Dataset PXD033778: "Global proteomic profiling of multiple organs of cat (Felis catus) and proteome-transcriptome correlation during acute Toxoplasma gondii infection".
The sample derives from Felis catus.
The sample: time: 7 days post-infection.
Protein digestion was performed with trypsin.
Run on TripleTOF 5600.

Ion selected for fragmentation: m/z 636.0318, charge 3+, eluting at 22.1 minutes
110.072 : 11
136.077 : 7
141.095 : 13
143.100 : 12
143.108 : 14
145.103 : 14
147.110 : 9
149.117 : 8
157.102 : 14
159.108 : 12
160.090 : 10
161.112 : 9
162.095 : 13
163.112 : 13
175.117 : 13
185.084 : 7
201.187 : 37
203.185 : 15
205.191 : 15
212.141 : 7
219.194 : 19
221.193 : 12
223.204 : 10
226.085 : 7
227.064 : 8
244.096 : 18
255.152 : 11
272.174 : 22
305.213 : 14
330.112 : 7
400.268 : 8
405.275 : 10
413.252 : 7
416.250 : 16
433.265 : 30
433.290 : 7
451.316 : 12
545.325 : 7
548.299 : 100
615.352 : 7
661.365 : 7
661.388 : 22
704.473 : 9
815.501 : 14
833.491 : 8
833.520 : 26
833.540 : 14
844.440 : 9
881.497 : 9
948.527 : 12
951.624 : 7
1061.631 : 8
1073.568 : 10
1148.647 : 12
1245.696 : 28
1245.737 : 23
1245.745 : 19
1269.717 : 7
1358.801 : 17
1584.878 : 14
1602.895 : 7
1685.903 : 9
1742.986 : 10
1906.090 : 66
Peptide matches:
* (itraq8)-QDLPSLDEK(itraq8)PR 99%
Modified residues: an iTRAQ 8-plex tag on the N-terminus and an iTRAQ 8-plex tag on K9; Monoisotopic mass: 1905.0781 Da; Error: -2.4 ppm; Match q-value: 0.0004; Taxon: Felis catus; Precursor neutral mass: 1905.074 Da; Residues the ladder does not order: none
Fragment assignments:
- 175.117: y1
- 272.174: y2
- 305.213: tag ion
- 405.275: a1
- 433.265: b1
- 548.299: b2
- 661.388: b3
- 704.473: y3
- 815.501: y4-H2O
- 833.520: y4
- 948.527: y5
- 1061.631: y6
- 1073.568: b7
- 1148.647: y7
- 1245.696: y8
- 1358.801: y9
- 1906.090: parent